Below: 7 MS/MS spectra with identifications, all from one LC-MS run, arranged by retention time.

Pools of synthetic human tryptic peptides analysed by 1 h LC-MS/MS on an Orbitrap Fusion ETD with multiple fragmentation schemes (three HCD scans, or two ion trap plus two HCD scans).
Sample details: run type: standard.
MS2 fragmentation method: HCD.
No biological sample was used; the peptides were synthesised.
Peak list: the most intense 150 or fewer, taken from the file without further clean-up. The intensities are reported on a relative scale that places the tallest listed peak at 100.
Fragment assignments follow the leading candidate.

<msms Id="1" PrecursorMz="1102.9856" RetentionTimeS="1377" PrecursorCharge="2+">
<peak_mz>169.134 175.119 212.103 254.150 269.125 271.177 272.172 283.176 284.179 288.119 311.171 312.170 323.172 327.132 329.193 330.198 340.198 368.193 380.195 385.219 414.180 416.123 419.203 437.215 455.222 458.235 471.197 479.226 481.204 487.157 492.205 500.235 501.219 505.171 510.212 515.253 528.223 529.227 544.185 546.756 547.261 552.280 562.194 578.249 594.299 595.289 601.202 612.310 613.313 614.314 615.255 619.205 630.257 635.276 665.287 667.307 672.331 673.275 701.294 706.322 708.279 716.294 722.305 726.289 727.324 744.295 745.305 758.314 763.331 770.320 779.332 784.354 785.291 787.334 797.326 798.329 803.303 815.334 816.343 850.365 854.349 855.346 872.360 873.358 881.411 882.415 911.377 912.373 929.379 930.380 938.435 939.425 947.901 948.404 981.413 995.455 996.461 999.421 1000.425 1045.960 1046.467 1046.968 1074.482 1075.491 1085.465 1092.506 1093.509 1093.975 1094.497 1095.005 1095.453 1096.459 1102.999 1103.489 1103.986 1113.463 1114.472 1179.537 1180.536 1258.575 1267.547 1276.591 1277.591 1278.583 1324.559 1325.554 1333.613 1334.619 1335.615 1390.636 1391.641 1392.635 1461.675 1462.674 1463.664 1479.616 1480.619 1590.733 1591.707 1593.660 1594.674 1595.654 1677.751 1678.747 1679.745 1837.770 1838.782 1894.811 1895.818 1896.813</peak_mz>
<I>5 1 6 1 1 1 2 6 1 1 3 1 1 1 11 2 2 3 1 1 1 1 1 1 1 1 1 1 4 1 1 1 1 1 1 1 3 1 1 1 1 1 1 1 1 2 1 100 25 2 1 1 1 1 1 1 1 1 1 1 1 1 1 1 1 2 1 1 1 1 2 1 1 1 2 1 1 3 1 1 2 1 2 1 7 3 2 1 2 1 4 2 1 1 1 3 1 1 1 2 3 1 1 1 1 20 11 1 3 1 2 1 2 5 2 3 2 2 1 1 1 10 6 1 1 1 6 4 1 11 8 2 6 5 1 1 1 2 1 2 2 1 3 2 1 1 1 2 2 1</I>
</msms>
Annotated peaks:
175.119 y1
212.103 b3
254.150 int GPV
269.125 int GGPG
272.172 y2
283.176 a4
284.179 a4 M+1
288.119 int SEA
311.171 b4
312.170 y3-NH3
327.132 int GPGD
329.193 y3
330.198 y3 M+1
340.198 a5
368.193 b5
414.180 int PVGC(+57.02)
458.235 y4
481.204 int PGGPGD
510.212 b6-H2O
515.253 y5
528.223 b6
529.227 b6 M+1
546.756 y12²⁺
547.261 y12²⁺ M+1
594.299 y6-H2O
595.289 y6-NH3
612.310 y6
613.313 y6 M+1
614.314 y6 M+2
615.255 b7
630.257 int PVGC(+57.02)SE
667.307 y15²⁺
726.289 b8-H2O
744.295 b8
745.305 b8 M+1
784.354 y8
797.326 b9-H2O
798.329 b9-H2O M+1
815.334 b9
816.343 b9 M+1
854.349 b10-H2O
855.346 b10-H2O M+1
872.360 b10
873.358 b10 M+1
881.411 y9
882.415 y9 M+1
929.379 b11
930.380 b11 M+1
938.435 y10
947.901 y21²⁺
948.404 y21²⁺ M+1
995.455 y11
996.461 y11 M+1
1045.960 y23²⁺
1046.467 y23²⁺ M+1
1046.968 y23²⁺ M+2
1074.482 y24²⁺
1085.465 a13
1092.506 y12
1093.509 y12 M+1
1093.975 precursor-H2O²⁺
1095.453 b13-H2O
1096.459 b13-H2O M+1
1113.463 b13
1114.472 b13 M+1
1179.537 y13
1180.536 y13 M+1
1258.575 y14-H2O
1267.547 b15
1276.591 y14
1277.591 y14 M+1
1278.583 y14 M+2
1324.559 b16
1325.554 b16 M+1
1333.613 y15
1334.619 y15 M+1
1335.615 y15 M+2
1390.636 y16
1391.641 y16 M+1
1392.635 y16 M+2
1461.675 y17
1462.674 y17 M+1
1593.660 b19
1594.674 b19 M+1
1677.751 y19
1678.747 y19 M+1
1679.745 y19 M+2
1837.770 y20
1838.782 y20 M+1
1894.811 y21
1895.818 y21 M+1
1896.813 y21 M+2
Best candidate: GGPVGC(+57.02)SEAGGPSPGGPGDPGEGPR
Confidence: 0.99
Next best: none
Order taken from the database: G18-D19

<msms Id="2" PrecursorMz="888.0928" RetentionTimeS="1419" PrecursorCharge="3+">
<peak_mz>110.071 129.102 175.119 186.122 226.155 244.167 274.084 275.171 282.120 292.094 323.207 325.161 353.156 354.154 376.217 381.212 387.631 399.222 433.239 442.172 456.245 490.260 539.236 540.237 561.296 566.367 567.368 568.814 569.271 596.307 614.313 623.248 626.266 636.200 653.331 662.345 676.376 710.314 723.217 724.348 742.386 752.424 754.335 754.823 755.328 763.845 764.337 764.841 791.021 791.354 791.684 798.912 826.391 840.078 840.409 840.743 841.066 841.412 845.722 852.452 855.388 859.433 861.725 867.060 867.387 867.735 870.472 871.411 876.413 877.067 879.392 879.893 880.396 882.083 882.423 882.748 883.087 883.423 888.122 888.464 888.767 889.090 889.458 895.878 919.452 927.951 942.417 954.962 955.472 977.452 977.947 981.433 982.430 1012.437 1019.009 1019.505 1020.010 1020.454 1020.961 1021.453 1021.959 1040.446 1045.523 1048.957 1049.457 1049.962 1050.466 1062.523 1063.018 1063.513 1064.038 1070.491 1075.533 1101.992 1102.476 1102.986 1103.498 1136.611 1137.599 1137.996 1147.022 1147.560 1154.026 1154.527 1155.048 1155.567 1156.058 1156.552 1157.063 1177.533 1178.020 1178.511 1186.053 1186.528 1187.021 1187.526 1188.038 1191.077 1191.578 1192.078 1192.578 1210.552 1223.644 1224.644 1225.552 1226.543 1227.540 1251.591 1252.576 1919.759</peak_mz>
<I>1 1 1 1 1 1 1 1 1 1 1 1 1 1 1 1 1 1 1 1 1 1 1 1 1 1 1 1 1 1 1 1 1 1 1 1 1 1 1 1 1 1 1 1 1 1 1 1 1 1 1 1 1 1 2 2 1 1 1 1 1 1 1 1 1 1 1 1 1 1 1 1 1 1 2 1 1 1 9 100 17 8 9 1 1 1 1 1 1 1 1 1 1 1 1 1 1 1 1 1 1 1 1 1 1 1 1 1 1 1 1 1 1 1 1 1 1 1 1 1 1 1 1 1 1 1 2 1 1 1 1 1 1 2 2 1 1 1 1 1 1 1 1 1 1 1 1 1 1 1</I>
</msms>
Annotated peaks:
110.071 H immonium
129.102 y1-H2O
226.155 y2-H2O
244.167 y2
275.171 y5-NH3²⁺
282.120 b3
323.207 int PPK
325.161 a4
353.156 b4
539.236 b5
540.237 b5 M+1
566.367 y5
567.368 y5 M+1
568.814 y10²⁺
626.266 b6
676.376 y12²⁺
752.424 y7
754.335 b8
754.823 b15-H2O²⁺
755.328 b15-NH3²⁺
763.845 b15²⁺
840.078 y23³⁺
840.409 y23³⁺ M+1
840.743 y23³⁺ M+2
882.083 precursor-H2O³⁺
882.423 precursor-NH3³⁺
919.452 y16²⁺
954.962 y17²⁺
1019.009 y19²⁺
1019.505 y19²⁺ M+1
1020.010 y19²⁺ M+2
1040.446 b20-NH3²⁺
1048.957 b20²⁺
1049.457 b11-H2O
1050.466 b11-H2O M+1
1062.523 y20²⁺
1063.018 y20²⁺ M+1
1063.513 y20²⁺ M+2
1136.611 y10
1155.567 y21²⁺
1156.058 y21²⁺ M+1
1156.552 y21²⁺ M+2
1157.063 y21²⁺ M+3
1191.077 y22²⁺
1191.578 y22²⁺ M+1
1192.078 y22²⁺ M+2
1192.578 y22²⁺ M+3
1223.644 y11
1224.644 y11 M+1
Best candidate: SGHAWSGAANQEDKSPTWGEPPKPK
Confidence: 0.90
Next best: none
Order taken from the database: S1-G2, G7-A8, N10-D13, P16-W18, G19-E20, P21-K23, P24-K25

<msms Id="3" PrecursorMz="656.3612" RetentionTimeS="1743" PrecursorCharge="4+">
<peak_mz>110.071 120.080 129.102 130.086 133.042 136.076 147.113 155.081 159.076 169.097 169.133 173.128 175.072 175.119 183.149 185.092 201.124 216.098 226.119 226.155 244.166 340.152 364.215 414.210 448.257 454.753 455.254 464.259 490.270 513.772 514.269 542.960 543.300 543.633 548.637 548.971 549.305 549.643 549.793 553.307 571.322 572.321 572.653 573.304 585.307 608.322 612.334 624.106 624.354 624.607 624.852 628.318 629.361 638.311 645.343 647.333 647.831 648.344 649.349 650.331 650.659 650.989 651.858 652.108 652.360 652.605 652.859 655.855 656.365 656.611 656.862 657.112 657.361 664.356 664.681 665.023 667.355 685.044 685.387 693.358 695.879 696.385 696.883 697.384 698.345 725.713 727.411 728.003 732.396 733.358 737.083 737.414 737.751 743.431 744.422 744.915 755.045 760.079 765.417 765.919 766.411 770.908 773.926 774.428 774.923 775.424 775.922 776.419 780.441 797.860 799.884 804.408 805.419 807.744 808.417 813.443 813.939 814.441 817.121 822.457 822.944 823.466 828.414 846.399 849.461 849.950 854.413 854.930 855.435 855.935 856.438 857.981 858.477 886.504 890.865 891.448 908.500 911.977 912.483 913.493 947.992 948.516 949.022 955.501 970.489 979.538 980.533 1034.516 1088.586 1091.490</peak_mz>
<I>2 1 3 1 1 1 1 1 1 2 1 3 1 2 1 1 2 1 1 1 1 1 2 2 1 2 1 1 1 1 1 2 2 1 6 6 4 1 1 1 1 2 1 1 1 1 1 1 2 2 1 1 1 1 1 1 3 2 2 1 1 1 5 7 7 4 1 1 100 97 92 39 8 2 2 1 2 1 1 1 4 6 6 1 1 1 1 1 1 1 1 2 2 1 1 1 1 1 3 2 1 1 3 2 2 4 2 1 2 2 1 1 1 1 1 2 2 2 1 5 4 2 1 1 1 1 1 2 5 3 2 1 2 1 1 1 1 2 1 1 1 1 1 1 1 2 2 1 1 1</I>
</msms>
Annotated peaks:
175.119 y1
364.215 y6²⁺
414.210 b4
454.753 b9²⁺
455.254 b9²⁺ M+1
490.270 b10²⁺
548.637 y15³⁺
548.971 y15³⁺ M+1
549.305 y15³⁺ M+2
549.643 y15³⁺ M+3
553.307 y5-H2O
571.322 y5
572.321 y16³⁺
572.653 y16³⁺ M+1
624.106 y24⁴⁺
624.354 y24⁴⁺ M+1
624.607 y24⁴⁺ M+2
649.349 b7-H2O
650.331 b7-NH3
651.858 precursor-H2O⁴⁺
652.108 precursor-NH3⁴⁺
652.360 precursor-NH3⁴⁺ M+1
652.605 precursor-NH3⁴⁺ M+2
652.859 precursor-NH3⁴⁺ M+3
656.365 precursor⁴⁺
656.611 precursor⁴⁺ M+1
656.862 precursor⁴⁺ M+2
657.112 precursor⁴⁺ M+3
667.355 b7
737.083 y21³⁺
737.414 y21³⁺ M+1
737.751 y21³⁺ M+2
760.079 b22³⁺
765.417 y14-NH3²⁺
765.919 y14-NH3²⁺ M+1
773.926 y14²⁺
774.428 y14²⁺ M+1
774.923 y14²⁺ M+2
775.424 y14²⁺ M+3
780.441 b8
813.443 y15-H2O²⁺
813.939 y15-NH3²⁺
814.441 y15-NH3²⁺ M+1
822.457 y15²⁺
849.461 y16-NH3²⁺
857.981 y16²⁺
858.477 y16²⁺ M+1
908.500 b9
948.516 b19²⁺
949.022 b19²⁺ M+1
979.538 b10
980.533 b10 M+1
Best candidate: EAGRPGVLQAPPGSPRPLDRPEGLR
Confidence: 0.90
Next best: none
Order taken from the database: A2-R4, P5-V7, P12-D19, P21-E22, G23-L24

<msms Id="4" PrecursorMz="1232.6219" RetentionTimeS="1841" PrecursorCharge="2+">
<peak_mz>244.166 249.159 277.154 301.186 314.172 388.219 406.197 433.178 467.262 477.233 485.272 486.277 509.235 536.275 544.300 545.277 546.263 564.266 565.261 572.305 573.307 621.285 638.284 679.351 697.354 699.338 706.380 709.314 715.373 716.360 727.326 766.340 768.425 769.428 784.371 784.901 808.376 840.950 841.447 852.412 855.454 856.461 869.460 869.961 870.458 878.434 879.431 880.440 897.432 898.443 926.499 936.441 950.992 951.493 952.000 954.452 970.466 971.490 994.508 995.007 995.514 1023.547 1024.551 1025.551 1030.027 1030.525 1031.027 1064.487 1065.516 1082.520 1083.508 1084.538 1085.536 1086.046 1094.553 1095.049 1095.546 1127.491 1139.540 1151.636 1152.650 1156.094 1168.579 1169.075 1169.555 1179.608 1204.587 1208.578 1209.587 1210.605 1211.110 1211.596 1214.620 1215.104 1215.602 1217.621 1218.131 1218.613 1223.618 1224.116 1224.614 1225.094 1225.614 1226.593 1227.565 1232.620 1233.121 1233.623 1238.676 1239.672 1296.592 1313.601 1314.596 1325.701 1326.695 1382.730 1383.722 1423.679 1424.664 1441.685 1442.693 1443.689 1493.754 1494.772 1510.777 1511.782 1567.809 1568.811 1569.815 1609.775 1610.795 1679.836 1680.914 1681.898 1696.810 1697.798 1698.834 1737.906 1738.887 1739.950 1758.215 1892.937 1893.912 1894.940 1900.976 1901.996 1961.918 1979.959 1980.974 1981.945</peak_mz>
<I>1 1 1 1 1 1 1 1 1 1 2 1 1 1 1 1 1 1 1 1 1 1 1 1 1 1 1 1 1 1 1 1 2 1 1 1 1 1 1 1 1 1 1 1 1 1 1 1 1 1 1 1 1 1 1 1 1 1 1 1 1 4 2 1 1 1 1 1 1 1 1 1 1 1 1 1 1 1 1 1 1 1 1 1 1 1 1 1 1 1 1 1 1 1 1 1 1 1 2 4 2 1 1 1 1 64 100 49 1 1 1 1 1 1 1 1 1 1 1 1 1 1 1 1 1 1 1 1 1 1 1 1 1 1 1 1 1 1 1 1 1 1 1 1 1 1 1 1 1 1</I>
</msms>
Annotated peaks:
244.166 y2
249.159 a2
277.154 b2
301.186 y3
314.172 int LEA
388.219 y4
406.197 b3
467.262 y5-H2O
477.233 b4
485.272 y5
486.277 y5 M+1
536.275 a5
546.263 b5-H2O
564.266 b5
572.305 y6
573.307 y6 M+1
699.338 a6
709.314 b6-H2O
727.326 b6
766.340 b7-H2O
768.425 y8
769.428 y8 M+1
840.950 y18²⁺
841.447 y18²⁺ M+1
855.454 y9
856.461 y9 M+1
869.460 y19²⁺
869.961 y19²⁺ M+1
870.458 y19²⁺ M+2
879.431 b8-H2O
880.440 b8-H2O M+1
897.432 b8
898.443 b8 M+1
926.499 y10
936.441 b9-H2O
950.992 y20²⁺
951.493 y20²⁺ M+1
952.000 y20²⁺ M+2
954.452 b9
994.508 y21²⁺
995.007 y21²⁺ M+1
995.514 y21²⁺ M+2
1023.547 y11
1024.551 y11 M+1
1025.551 y11 M+2
1030.027 y22²⁺
1030.525 y22²⁺ M+1
1031.027 y22²⁺ M+2
1082.520 b10
1085.536 y23-H2O²⁺
1086.046 y23-H2O²⁺ M+1
1094.553 y23²⁺
1095.049 y23²⁺ M+1
1095.546 y23²⁺ M+2
1139.540 b11
1151.636 y12
1223.618 precursor-H2O²⁺
1224.116 precursor-NH3²⁺
1224.614 precursor-NH3²⁺ M+1
1232.620 precursor²⁺
1233.121 precursor²⁺ M+1
1233.623 precursor²⁺ M+2
1238.676 y13
1239.672 y13 M+1
1296.592 b13-NH3
1313.601 b13
1314.596 b13 M+1
1325.701 y14
1326.695 y14 M+1
1382.730 y15
1383.722 y15 M+1
1423.679 b14-H2O
1424.664 b14-NH3
1441.685 b14
1442.693 b14 M+1
1443.689 b14 M+2
1493.754 y16-NH3
1510.777 y16
1511.782 y16 M+1
1567.809 y17
1568.811 y17 M+1
1569.815 y17 M+2
1609.775 b16
1680.914 y18
1696.810 b17
1737.906 y19
1892.937 b19
1900.976 y20
1979.959 b20
1980.974 b20 M+1
Best candidate: YLEASYGLGQGSSKPASPVSPSGPK
Confidence: 0.99
Next best: none
Order taken from the database: Y1-L2, P18-V19, P24-K25

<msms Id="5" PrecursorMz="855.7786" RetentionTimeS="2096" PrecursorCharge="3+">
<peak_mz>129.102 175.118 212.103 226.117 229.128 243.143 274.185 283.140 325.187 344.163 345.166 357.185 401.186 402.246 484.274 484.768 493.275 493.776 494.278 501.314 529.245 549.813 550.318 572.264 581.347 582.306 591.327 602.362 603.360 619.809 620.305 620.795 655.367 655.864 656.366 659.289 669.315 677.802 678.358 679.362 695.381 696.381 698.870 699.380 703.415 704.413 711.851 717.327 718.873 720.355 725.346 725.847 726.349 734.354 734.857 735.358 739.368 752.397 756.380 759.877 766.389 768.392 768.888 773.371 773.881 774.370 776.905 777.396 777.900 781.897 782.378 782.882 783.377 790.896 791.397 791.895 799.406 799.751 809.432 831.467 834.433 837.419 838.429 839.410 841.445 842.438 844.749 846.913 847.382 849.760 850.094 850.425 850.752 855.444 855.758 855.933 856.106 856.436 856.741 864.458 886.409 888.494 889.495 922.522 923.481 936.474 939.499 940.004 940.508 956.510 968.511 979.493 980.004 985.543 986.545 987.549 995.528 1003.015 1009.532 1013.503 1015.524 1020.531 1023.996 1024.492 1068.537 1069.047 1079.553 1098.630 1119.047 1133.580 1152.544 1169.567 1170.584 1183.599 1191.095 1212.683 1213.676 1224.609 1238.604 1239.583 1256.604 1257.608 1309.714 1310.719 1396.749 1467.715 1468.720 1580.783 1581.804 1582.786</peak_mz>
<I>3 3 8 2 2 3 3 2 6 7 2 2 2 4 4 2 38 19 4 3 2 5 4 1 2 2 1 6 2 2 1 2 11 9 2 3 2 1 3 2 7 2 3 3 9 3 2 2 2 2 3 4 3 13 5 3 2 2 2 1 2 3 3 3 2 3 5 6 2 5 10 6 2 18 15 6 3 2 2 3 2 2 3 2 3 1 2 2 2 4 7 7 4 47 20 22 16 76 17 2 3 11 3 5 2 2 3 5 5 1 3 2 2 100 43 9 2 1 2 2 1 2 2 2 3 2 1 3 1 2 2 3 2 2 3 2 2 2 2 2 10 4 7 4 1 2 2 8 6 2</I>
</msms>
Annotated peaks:
175.118 y1
212.103 int PN
226.117 b2-NH3
243.143 b2
274.185 y2
283.140 b6-NH3²⁺
325.187 int PNL
357.185 b3
402.246 y3
484.274 y9-H2O²⁺
484.768 y9-NH3²⁺
493.275 y9²⁺
493.776 y9²⁺ M+1
494.278 y9²⁺ M+2
501.314 y4
549.813 y10²⁺
550.318 y10²⁺ M+1
582.306 b6
602.362 y5
603.360 y5 M+1
619.809 b13-H2O²⁺
620.305 b13-H2O²⁺ M+1
655.367 y12²⁺
655.864 y12²⁺ M+1
656.366 y12²⁺ M+2
678.358 b7-NH3
679.362 b7-NH3 M+1
695.381 b7
696.381 b7 M+1
698.870 y13²⁺
703.415 y6
704.413 y6 M+1
725.346 b15-H2O²⁺
725.847 b15-NH3²⁺
726.349 b15-NH3²⁺ M+1
734.354 b15²⁺
734.857 b15²⁺ M+1
735.358 b15²⁺ M+2
752.397 b8
781.897 b16-H2O²⁺
782.378 b16-NH3²⁺
782.882 b16-NH3²⁺ M+1
783.377 b16-NH3²⁺ M+2
790.896 b16²⁺
791.397 b16²⁺ M+1
791.895 b16²⁺ M+2
809.432 b9
831.467 y7
839.410 b17²⁺
849.760 precursor-H2O³⁺
850.094 precursor-H2O³⁺ M+1
850.425 precursor-H2O³⁺ M+2
850.752 precursor-H2O³⁺ M+3
888.494 y8
889.495 y8 M+1
922.522 b10
968.511 y9-NH3
985.543 y9
986.545 y9 M+1
987.549 y9 M+2
1009.532 b11
1023.996 b21-H2O²⁺
1024.492 b21-NH3²⁺
1098.630 y10
1152.544 b12-NH3
1169.567 b12
1212.683 y11
1238.604 b13-H2O
1239.583 b13-NH3
1256.604 b13
1257.608 b13 M+1
1309.714 y12
1310.719 y12 M+1
1396.749 y13
1467.715 b15
1468.720 b15 M+1
1580.783 b16
Best candidate: NKNGPALGGLSC(+57.02)SPNLPGQTTVQVR
Confidence: 0.99
Next best: none
Order taken from the database: N1-K2, G4-A6

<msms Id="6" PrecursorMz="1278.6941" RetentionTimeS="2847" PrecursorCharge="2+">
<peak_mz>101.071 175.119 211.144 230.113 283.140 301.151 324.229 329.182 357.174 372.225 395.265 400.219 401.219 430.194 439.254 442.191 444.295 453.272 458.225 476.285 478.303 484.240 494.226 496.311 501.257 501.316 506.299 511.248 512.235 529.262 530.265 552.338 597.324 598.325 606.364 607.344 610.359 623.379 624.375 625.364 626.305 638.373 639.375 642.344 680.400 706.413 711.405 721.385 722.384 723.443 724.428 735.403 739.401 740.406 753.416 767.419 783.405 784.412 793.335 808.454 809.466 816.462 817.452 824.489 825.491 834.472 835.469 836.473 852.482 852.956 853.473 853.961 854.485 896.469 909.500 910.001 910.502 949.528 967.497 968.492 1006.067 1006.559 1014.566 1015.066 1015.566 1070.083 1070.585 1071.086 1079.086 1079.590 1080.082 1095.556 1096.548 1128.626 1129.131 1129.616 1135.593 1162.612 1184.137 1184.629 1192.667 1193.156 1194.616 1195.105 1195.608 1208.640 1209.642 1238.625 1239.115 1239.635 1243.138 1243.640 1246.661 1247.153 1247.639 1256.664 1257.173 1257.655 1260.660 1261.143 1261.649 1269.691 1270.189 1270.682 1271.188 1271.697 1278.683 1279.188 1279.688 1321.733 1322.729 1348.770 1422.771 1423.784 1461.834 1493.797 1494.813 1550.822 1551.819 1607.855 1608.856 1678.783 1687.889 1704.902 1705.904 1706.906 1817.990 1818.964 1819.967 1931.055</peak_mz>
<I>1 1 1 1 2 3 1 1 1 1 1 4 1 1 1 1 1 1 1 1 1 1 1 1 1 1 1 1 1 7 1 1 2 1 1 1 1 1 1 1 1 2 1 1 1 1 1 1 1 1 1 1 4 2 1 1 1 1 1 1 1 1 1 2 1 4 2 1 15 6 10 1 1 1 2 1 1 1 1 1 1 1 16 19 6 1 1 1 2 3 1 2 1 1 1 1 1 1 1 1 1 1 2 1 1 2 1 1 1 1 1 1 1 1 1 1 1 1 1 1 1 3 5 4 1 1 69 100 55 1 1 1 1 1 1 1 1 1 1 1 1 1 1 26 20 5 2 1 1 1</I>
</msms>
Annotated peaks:
101.071 Q immonium
175.119 y1
211.144 int PL
230.113 int TQ
283.140 b3-H2O
301.151 b3
324.229 int PLL
329.182 int TQV
372.225 a4
400.219 b4
401.219 b4 M+1
439.254 int VEPL
444.295 y4
453.272 int EPLL
458.225 int TQVE
478.303 int PLLPG
501.316 y5
511.248 b5-H2O
512.235 b5-NH3
529.262 b5
530.265 b5 M+1
638.373 y6
639.375 y6 M+1
711.405 a7
721.385 b7-H2O
722.384 b7-H2O M+1
739.401 b7
740.406 b7 M+1
767.419 y7
824.489 a8
825.491 a8 M+1
834.472 b8-H2O
835.469 b8-H2O M+1
836.473 b8-H2O M+2
852.482 b8
852.956 y17²⁺
896.469 y8
909.500 y18²⁺
910.001 y18²⁺ M+1
910.502 y18²⁺ M+2
949.528 b9
967.497 y9
968.492 y9 M+1
1014.566 y20²⁺
1015.066 y20²⁺ M+1
1015.566 y20²⁺ M+2
1070.083 y21-H2O²⁺
1070.585 y21-H2O²⁺ M+1
1071.086 y21-H2O²⁺ M+2
1079.086 y21²⁺
1079.590 y21²⁺ M+1
1095.556 y10
1128.626 y22²⁺
1129.131 y22²⁺ M+1
1192.667 y23²⁺
1208.640 y11
1209.642 y11 M+1
1269.691 precursor-H2O²⁺
1270.189 precursor-H2O²⁺ M+1
1270.682 precursor-H2O²⁺ M+2
1271.188 precursor-H2O²⁺ M+3
1321.733 y12
1322.729 y12 M+1
1422.771 y13
1423.784 y13 M+1
1461.834 b15
1493.797 y14
1494.813 y14 M+1
1550.822 y15
1551.819 y15 M+1
1607.855 y16
1608.856 y16 M+1
1687.889 y17-NH3
1704.902 y17
1705.904 y17 M+1
1706.906 y17 M+2
1817.990 y18
1931.055 y19
Best candidate: ATQVEPLLPGGATLLQAEEHGGLVR
Confidence: 0.99
Next best: none
Order taken from the database: A1-T2, G22-V24

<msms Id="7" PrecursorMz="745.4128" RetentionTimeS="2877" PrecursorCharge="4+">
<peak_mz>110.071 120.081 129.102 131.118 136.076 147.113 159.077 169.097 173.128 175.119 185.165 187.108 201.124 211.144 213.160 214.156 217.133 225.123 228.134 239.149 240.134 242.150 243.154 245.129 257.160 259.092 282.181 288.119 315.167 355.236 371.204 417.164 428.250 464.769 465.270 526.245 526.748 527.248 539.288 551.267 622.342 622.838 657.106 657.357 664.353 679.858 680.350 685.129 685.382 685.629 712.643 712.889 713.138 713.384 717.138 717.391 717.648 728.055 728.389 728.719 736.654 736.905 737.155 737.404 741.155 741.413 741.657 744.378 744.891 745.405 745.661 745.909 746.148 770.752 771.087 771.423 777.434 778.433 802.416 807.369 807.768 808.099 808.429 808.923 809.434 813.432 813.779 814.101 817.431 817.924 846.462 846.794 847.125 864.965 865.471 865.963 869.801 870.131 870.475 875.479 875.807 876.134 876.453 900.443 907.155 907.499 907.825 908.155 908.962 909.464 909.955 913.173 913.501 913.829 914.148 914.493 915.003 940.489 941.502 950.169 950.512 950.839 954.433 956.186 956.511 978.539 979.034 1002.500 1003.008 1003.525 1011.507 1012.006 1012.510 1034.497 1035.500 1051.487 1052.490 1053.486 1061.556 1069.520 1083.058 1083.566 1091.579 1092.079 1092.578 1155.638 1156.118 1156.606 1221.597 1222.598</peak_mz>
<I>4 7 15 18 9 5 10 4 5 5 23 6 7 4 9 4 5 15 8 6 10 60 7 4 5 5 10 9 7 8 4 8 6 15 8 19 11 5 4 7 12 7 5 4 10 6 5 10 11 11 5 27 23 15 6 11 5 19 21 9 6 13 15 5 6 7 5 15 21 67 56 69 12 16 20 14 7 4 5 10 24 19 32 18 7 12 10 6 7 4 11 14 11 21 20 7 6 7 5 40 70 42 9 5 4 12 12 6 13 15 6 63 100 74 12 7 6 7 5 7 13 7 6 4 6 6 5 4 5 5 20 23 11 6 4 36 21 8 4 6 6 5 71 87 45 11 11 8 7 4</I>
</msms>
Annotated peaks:
175.119 y1
214.156 a2
225.123 b2-NH3
242.150 b2
243.154 b2 M+1
315.167 int SVQ
355.236 b3
428.250 int QLSV
464.769 y7²⁺
465.270 y7²⁺ M+1
539.288 y13³⁺
622.342 y10²⁺
622.838 y10²⁺ M+1
679.858 y11²⁺
685.129 y23⁴⁺
685.382 y23⁴⁺ M+1
685.629 y23⁴⁺ M+2
717.138 y24⁴⁺
717.391 y24⁴⁺ M+1
717.648 y24⁴⁺ M+2
728.055 y18³⁺
728.389 y18³⁺ M+1
728.719 y18³⁺ M+2
741.155 precursor-NH3⁴⁺
770.752 y19³⁺
771.087 y19³⁺ M+1
771.423 y19³⁺ M+2
808.429 y13²⁺
808.923 y13²⁺ M+1
813.432 y20³⁺
846.462 y21³⁺
846.794 y21³⁺ M+1
847.125 y21³⁺ M+2
864.965 y14²⁺
865.471 y14²⁺ M+1
875.479 y22³⁺
875.807 y22³⁺ M+1
876.134 y22³⁺ M+2
913.173 y23³⁺
913.501 y23³⁺ M+1
913.829 y23³⁺ M+2
978.539 y16²⁺
979.034 y16²⁺ M+1
1083.058 y18-NH3²⁺
1083.566 y18-NH3²⁺ M+1
1091.579 y18²⁺
1092.079 y18²⁺ M+1
1092.578 y18²⁺ M+2
1155.638 y19²⁺
Best candidate: LQLSVQKPEQVIKEDVSELRNELQR
Confidence: 0.99
Next best: none
Order taken from the database: P8-E9, Q10-V11, K13-E14, V16-E18, L19-Q24